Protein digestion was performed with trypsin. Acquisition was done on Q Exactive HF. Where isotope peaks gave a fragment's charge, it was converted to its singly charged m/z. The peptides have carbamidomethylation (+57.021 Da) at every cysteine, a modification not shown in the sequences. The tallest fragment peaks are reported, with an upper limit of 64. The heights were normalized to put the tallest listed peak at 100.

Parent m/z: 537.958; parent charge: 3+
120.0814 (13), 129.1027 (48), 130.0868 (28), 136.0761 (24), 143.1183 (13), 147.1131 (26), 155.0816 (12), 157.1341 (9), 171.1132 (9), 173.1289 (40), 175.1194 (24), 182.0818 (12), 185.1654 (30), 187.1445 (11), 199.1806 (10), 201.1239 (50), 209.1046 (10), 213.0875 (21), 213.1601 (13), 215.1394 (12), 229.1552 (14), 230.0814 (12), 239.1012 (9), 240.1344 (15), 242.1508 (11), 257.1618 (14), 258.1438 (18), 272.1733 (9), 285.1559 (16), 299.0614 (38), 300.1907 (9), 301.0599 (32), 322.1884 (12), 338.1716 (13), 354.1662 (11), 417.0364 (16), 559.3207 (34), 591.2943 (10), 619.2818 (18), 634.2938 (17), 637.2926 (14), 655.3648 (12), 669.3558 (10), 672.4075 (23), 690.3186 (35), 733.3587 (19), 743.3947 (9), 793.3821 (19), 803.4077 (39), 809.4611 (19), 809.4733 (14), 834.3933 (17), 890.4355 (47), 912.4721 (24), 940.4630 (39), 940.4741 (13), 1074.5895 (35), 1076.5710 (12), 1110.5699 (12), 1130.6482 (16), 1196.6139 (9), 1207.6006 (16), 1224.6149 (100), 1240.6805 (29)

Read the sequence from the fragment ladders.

The precursor's neutral mass is 1610.852 Da, given m/z 537.958 and charge 3+.

The y series is read from the C-terminus and starts from water plus a proton (19.018):
y1 147.1131: +128.0953 = K
y? 559.3207: +412.2076 = a gap of unknown composition
y? 672.4075: +113.0868 = L/I
y? 809.4611: +137.0536 = H
y? 1130.6482: +321.1871 = a gap of unknown composition
The whole peptide (MH+) lies 481.21 above the last y ion, matching a gap of unknown composition

b ladder, starting at 1.007 for a proton, read from the N-terminus:
b? 354.1662: +353.1589 = a gap of unknown composition
b? 619.2818: +265.1156 = a gap consistent with H + Q
b? 690.3186: +71.0368 = A
b? 803.4077: +113.0891 = L/I
b? 940.4630: +137.0553 = H
b? 1110.5699: +170.1069 = a gap consistent with A + V, or G + L/I
b? 1224.6149: +114.0450 = N
Between the last b ion and the whole peptide (MH+ - H2O): 369.23 = a gap of unknown composition

Across the two ladders, b 354.1662 to the complement of y 1130.6482: 128.05 = Q
Across the two ladders, b 619.2818 to the complement of y 1130.6482: 137.06 = H
Across the two ladders, b 1110.5699 to the complement of y 559.3207: 57.02 = G
Across the two ladders, b 1224.6149 to the complement of y 147.1131: 241.14 = a gap consistent with L/I + Q

That gives (353.1589 Da)QHALHLGN(241.14 Da)K; these steps do not settle the rest. Leu and Ile weigh the same, so both are written L.

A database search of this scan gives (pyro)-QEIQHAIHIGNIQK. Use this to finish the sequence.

(pyro)-QEI weighs 353.159, for the gap of 353.1589.
IQ weighs 241.143, for the gap of 241.14.
Its calculated mass is 1610.853 Da, and the precursor gives 1610.852.

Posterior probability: 0.99
Annotation: 1224.6149: b11 | 129.1027: y1-H2O | 940.4630: b8 | 803.4077: b7 | 690.3186: b6 | 559.3207: y5 | 130.0868: y1-NH3 | 147.1131: y1 | 912.4721: a8 | 672.4075: y6 | 213.0875: a2 | 809.4611: y7 | 619.2818: b5 | 258.1438: y2-NH3 | 1207.6006: b11-NH3 | 285.1559: int. IGN | 1130.6482: y10 | 257.1618: y2-H2O | 322.1884: int. HAI | 1110.5699: b10 | 354.1662: b3 | 669.3558: b12^2 | 1196.6139: a11